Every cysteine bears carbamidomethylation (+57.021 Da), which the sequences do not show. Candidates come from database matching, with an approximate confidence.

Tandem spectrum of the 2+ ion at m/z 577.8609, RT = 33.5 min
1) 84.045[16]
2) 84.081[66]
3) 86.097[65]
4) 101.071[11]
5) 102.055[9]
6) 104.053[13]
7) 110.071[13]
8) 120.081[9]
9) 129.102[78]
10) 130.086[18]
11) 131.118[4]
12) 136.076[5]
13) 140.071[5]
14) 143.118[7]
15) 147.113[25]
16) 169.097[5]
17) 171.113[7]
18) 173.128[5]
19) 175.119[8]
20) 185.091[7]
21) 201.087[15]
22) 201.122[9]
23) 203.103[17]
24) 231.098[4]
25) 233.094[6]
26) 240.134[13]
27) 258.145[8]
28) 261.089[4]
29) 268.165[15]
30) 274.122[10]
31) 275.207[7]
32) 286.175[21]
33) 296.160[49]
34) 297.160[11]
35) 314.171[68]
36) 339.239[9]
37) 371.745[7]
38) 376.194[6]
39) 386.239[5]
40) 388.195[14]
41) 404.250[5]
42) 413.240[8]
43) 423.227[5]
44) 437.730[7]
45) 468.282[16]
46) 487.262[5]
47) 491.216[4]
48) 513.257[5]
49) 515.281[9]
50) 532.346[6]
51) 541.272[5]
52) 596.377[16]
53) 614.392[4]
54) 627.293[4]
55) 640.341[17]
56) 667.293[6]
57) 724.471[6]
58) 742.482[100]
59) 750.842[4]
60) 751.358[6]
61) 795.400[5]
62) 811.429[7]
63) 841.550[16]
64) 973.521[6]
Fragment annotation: 84.045 (immonium E-H2O) | 84.081 (immonium K-NH3) | 86.097 (immonium L/I) | 102.055 (immonium E) | 129.102 (y(1)-H2O) | 130.086 (y(1)-NH3) | 147.113 (y(1)) | 173.128 (internal-SL-CO) | 201.087 (b(2)) | 201.122 (internal-SL) | 240.134 (internal-KE-H2O) | 258.145 (internal-KE) | 275.207 (y(2)) | 286.175 (a(3)) | 296.160 (b(3)-H2O) | 314.171 (b(3)) | 339.239 (internal-PLK) | 371.745 (y(6)^2) | 386.239 (y(3)-H2O) | 404.250 (y(3)) | 413.240 (b(4)) | 468.282 (internal-PLKE) | 532.346 (y(4)) | 596.377 (internal-PLKEK) | 724.471 (y(6)-H2O) | 742.482 (y(6)) | 841.550 (y(7))
Putative peptide: [+42.0106]-ASLVPLKEKK
How sure: confident
Elemental formula: C53H95N13O15
Precursor mass error: +0.2 ppm
Bond coverage: 7 of 9
Protein: ATP synthase F(0) complex subunit f, mitochondrial (Atp5mf, P56135)
Species: Mus musculus
Observed mass: 1153.707 Da
Order taken from the database: A1-S2, P5-L6

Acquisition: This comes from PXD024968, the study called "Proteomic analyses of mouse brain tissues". The biological material was derived from Mus musculus. enzyme=trypsin. The fragmentation method was HCD, and the measurements were made on Q Exactive HF.